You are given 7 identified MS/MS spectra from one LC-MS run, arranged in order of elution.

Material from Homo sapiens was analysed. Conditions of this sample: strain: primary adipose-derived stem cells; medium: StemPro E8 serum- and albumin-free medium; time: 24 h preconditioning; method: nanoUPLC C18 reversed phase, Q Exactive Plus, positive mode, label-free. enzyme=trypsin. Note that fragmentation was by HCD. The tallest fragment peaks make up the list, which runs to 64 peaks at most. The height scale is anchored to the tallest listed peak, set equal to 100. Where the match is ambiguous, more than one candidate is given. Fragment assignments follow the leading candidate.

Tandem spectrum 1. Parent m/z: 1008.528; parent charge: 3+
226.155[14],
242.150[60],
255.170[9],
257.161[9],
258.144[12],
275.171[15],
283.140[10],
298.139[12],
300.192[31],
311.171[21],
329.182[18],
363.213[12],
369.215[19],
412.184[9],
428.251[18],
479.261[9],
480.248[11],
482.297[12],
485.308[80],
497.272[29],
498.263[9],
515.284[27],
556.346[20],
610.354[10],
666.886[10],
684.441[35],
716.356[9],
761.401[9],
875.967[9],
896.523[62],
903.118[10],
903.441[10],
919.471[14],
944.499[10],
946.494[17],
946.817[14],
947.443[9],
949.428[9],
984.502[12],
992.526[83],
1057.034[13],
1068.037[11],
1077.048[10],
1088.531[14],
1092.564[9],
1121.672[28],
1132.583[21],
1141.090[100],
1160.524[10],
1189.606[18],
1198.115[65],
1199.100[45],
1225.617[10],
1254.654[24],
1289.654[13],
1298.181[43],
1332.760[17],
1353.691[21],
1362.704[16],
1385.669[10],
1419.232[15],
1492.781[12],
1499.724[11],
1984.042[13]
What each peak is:
  275.17 y_2
  485.31 y_4
  556.35 y_5
  684.44 y_6
  896.52 y_8
  1121.67 y_10
  1332.76 y_12
  666.89 y_12²⁺
  1492.78 y_13
  1984.04 y_17
  992.53 y_17²⁺
  1092.56 y_19²⁺
  1141.09 y_20²⁺
  1198.12 y_21²⁺
  1254.65 y_22²⁺
  1298.18 y_23²⁺
  300.19 b_3
  428.25 b_4
  515.28 b_5
  257.16 y_2-H2O
  258.14 y_2-NH3
  1132.58 y_20-NH3²⁺
  1189.61 y_21-NH3²⁺
  1289.65 y_23-NH3²⁺
  1353.69 y_24-NH3²⁺
  497.27 b_5-H2O
  610.35 b_6-H2O
  1225.62 b_22-NH3²⁺
  226.16 PK internal
  242.15 LQ internal
  283.14 NPA internal
  298.14 PAE internal
  311.17 LQS-H2O internal
  329.18 LQS internal
  363.21 PHK internal
  412.18 NPAE internal
Leading candidate: SVLQSINPAEPHKEC[Carbamidomethyl]PNPKPDKAPLQK picked at isotope +1, 0.90

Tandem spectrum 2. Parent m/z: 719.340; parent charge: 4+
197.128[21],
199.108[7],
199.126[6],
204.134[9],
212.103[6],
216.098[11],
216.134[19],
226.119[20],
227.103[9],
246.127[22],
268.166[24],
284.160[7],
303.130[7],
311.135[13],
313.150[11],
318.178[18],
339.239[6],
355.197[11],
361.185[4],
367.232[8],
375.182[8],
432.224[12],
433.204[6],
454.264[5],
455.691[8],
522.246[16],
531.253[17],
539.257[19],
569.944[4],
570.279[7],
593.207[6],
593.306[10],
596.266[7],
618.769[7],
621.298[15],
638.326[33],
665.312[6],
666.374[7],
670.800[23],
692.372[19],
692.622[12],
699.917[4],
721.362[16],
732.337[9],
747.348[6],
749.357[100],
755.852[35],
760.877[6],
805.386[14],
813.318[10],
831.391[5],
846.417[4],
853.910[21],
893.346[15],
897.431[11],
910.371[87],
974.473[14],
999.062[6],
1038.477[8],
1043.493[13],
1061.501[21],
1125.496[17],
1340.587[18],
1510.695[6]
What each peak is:
  204.13 y_2
  318.18 y_3
  433.20 y_4
  596.27 y_5
  813.32 y_7
  910.37 y_8
  455.69 y_8²⁺
  1038.48 y_9
  1125.50 y_10
  1340.59 y_12
  670.80 y_12²⁺
  1510.70 y_14
  755.85 y_14²⁺
  805.39 y_15²⁺
  853.91 y_16²⁺
  897.43 y_17²⁺
  893.35 y_8-NH3
  618.77 y_11-NH3²⁺
  974.47 b_18-NH3²⁺
  197.13 PV internal
  216.10 QS internal
  216.13 SK internal
  226.12 QP internal
  268.17 PVA internal
  284.16 SPV internal
  303.13 SQS internal
  313.15 PQS internal
  355.20 SPVA internal
  367.23 PVAV internal
  454.26 PVAVS internal
Leading candidate: [Acetyl]-QAQQMVQPQSPVAVSQSKPGC[Carbamidomethyl]YDNGK, 0.99

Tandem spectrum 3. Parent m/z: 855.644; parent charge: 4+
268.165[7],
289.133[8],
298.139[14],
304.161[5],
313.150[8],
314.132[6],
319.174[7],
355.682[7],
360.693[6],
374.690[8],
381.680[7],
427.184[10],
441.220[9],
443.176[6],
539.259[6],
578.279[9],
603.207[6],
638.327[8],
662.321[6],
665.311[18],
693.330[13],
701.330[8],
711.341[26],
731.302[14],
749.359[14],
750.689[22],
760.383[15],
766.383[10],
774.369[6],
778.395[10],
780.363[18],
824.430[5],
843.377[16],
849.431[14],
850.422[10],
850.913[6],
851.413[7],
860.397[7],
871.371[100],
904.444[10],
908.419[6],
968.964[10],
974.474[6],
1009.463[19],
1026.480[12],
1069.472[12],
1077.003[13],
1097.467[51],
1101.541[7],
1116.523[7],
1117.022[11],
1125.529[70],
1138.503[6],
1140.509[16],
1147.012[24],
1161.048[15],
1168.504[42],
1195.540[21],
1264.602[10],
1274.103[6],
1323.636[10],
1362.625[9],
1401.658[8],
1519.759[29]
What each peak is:
  304.16 y_2
  441.22 y_3
  578.28 y_4
  665.31 y_5
  778.40 y_6
  849.43 y_7
  1009.46 y_8
  1195.54 y_9
  1323.64 y_10
  662.32 y_10²⁺
  1519.76 y_12
  760.38 y_12²⁺
  824.43 y_13²⁺
  904.44 y_14²⁺
  968.96 y_15²⁺
  1026.48 y_16²⁺
  1077.00 y_17²⁺
  1125.53 y_18²⁺
  750.69 y_18³⁺
  1161.05 y_19²⁺
  774.37 y_19³⁺
  1274.10 y_21²⁺
  1116.52 y_18-H2O²⁺
  1117.02 y_18-NH3²⁺
  298.14 PEA internal
  314.13 PTD internal
  443.18 PTDE internal
  603.21 PTDEC[Carbamidomethyl] internal
  731.30 PTDEC[Carbamidomethyl]K internal
Leading candidate: [Acetyl]-NLREGTC[Carbamidomethyl]PEAPTDEC[Carbamidomethyl]KPVKWC[Carbamidomethyl]ALSHHER, 0.99

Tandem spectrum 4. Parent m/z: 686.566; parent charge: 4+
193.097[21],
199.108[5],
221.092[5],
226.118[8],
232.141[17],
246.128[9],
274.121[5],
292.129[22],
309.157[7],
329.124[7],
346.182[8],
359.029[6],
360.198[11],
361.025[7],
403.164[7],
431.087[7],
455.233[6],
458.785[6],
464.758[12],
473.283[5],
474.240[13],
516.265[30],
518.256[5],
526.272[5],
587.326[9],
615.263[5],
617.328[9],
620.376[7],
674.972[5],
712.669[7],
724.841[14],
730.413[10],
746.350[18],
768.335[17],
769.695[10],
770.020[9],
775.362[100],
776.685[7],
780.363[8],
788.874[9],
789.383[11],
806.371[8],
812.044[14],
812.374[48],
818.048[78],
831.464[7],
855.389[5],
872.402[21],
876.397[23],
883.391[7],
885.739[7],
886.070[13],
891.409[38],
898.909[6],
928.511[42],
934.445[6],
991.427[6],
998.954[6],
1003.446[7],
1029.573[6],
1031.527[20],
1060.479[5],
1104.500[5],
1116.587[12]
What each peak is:
  232.14 y_2
  346.18 y_3
  474.24 y_4
  587.33 y_5
  876.40 y_7
  991.43 y_8
  1104.50 y_9
  768.34 y_12²⁺
  883.39 y_14²⁺
  674.97 y_16³⁺
  712.67 y_17³⁺
  746.35 y_18³⁺
  775.36 y_19³⁺
  818.05 y_20³⁺
  872.40 y_21³⁺
  891.41 y_22³⁺
  292.13 b_3
  998.95 b_17²⁺
  1003.45 y_16-NH3²⁺
  274.12 b_3-H2O
  403.16 b_4-NH3
  193.10 GY-CO internal
  221.09 GY internal
Leading candidate: AGYQSTLTRTEC[Carbamidomethyl]RDIDEC[Carbamidomethyl]LQNGR, 0.99

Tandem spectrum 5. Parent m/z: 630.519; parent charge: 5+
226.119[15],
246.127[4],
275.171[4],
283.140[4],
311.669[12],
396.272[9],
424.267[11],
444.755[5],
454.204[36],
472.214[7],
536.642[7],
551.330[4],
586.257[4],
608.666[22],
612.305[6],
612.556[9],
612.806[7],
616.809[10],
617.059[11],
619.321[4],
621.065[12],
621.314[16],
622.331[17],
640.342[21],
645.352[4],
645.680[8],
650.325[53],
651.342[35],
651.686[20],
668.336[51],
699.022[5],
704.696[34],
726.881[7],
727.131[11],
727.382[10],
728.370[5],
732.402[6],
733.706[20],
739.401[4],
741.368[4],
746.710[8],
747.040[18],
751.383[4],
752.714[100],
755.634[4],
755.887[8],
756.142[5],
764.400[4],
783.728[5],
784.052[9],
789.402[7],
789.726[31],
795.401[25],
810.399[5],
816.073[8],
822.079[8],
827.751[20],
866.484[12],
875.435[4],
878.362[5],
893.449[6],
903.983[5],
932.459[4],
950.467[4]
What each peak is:
  619.32 y_6
  732.40 y_7
  444.76 y_8²⁺
  536.64 y_14³⁺
  608.67 y_16³⁺
  704.70 y_18³⁺
  733.71 y_19³⁺
  752.71 y_20³⁺
  795.40 y_21³⁺
  827.75 y_22³⁺
  472.21 b_4
  668.34 b_6
  893.45 b_8
  950.47 b_9
  739.40 y_13-NH3²⁺
  903.98 y_16-NH3²⁺
  454.20 b_4-H2O
  650.33 b_6-H2O
  875.44 b_8-H2O
  932.46 b_9-H2O
  640.34 a_6
  226.12 PQ internal
  283.14 PQG internal
  424.27 ARPV internal
Leading candidate: EDARPVPQGSC[Carbamidomethyl]QSELHRALERLAASQSR, 0.90

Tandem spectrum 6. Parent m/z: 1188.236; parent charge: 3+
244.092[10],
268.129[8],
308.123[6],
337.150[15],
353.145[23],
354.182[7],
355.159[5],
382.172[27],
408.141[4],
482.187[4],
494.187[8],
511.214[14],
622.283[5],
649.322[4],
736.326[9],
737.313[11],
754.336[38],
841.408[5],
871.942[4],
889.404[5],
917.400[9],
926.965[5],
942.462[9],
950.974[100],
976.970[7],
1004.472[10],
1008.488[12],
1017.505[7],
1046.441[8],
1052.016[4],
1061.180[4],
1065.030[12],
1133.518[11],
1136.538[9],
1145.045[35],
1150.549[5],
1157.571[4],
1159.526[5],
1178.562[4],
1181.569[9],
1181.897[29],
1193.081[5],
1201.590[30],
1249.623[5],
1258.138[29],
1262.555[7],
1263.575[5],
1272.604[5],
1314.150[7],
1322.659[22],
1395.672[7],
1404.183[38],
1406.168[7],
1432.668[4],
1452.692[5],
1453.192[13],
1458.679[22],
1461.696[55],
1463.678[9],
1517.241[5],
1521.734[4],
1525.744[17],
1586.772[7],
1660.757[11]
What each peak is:
  841.41 y_7
  1004.47 y_8
  1133.52 y_9
  1262.56 y_10
  1458.68 y_12
  1586.77 y_13
  871.94 y_14²⁺
  950.97 y_16²⁺
  1008.49 y_17²⁺
  1065.03 y_18²⁺
  1145.05 y_19²⁺
  1201.59 y_20²⁺
  1258.14 y_21²⁺
  1322.66 y_22²⁺
  1404.18 y_23²⁺
  1461.70 y_24²⁺
  1525.74 y_25²⁺
  942.46 y_16-NH3²⁺
  1136.54 y_19-NH3²⁺
  1193.08 y_20-NH3²⁺
  1249.62 y_21-NH3²⁺
  1314.15 y_22-NH3²⁺
  1395.67 y_23-NH3²⁺
  1452.69 y_24-H2O²⁺
  1453.19 y_24-NH3²⁺
  1517.24 y_25-NH3²⁺
  244.09 NE internal
  408.14 DYE internal
Leading candidate: [Acetyl]-NLNEKDYELLC[Carbamidomethyl]LDGTRKPVEEYANC[Carbamidomethyl]HLAR, 0.99

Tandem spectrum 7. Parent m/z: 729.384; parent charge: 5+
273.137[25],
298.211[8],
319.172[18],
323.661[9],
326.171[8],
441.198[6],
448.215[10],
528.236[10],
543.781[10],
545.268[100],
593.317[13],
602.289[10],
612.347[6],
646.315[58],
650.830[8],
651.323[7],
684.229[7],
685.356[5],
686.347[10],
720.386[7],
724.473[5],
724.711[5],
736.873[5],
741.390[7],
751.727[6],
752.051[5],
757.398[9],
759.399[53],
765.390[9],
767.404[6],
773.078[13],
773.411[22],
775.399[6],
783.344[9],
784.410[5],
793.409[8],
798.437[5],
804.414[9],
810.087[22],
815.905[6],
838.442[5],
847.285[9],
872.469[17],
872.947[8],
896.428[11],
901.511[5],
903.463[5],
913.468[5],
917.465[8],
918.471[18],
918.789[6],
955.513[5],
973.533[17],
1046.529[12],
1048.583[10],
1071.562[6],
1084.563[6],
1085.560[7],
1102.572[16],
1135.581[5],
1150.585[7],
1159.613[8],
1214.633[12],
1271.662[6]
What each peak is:
  319.17 y_3
  448.22 y_4
  545.27 y_5
  273.14 y_5²⁺
  646.32 y_6
  323.66 y_6²⁺
  759.40 y_7
  973.53 y_9
  1102.57 y_10
  612.35 b_6
  765.39 b_14²⁺
  815.91 b_15²⁺
  767.40 b_21³⁺
  1214.63 b_22²⁺
  810.09 b_22³⁺
  528.24 y_5-NH3
  741.39 y_7-H2O
  955.51 y_9-H2O
  1084.56 y_10-H2O
  1085.56 y_10-H2O 13C
Leading candidate: SAPSLRPKDYEVDATLKSLNNQIETLLTPEGSR, 0.90